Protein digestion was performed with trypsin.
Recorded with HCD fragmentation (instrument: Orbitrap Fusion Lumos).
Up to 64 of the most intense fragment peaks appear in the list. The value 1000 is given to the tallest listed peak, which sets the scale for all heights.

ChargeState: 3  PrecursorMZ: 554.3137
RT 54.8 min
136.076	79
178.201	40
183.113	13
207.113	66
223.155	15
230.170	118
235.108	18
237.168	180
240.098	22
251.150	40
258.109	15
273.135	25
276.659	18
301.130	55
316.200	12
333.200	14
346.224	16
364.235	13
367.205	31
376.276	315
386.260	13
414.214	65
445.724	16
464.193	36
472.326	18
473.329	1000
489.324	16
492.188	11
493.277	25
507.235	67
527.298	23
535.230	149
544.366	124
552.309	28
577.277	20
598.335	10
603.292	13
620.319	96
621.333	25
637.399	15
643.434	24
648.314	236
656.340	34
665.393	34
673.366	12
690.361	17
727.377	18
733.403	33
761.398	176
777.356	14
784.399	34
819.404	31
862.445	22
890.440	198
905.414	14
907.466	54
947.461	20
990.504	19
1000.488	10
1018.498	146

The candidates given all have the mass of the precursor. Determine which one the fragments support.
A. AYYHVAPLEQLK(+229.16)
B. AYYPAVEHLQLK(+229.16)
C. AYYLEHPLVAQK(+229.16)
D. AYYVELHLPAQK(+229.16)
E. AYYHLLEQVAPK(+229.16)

E
The number of matched b and y ions is 3 for A, 2 for B, 3 for C, 2 for D and 12 for E.

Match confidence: secure
Annotation: imm. Y = 136.076, a2 = 207.113, internal HL-CO = 223.155, whole tag = 230.170, b2 = 235.108, y2 2+ = 237.168, internal EQ-H2O = 240.098, internal HL = 251.150, internal EQ = 258.109, internal YH-CO = 273.135, internal YH = 301.130, internal HLL = 364.235, y1 = 376.276, internal YHL = 414.214, b7 2+ = 445.724, internal YYH = 464.193, y2 = 473.329, internal HLLE = 493.277, a4 = 507.235, internal YHLL = 527.298, b4 = 535.230, y3 = 544.366, internal YYHL = 577.277, a5 = 620.319, y4 = 643.434, b5 = 648.314, a6 = 733.403, b6 = 761.398, a7 = 862.445, b7 = 890.440, a8 = 990.504, b8-H2O = 1000.488, b8 = 1018.498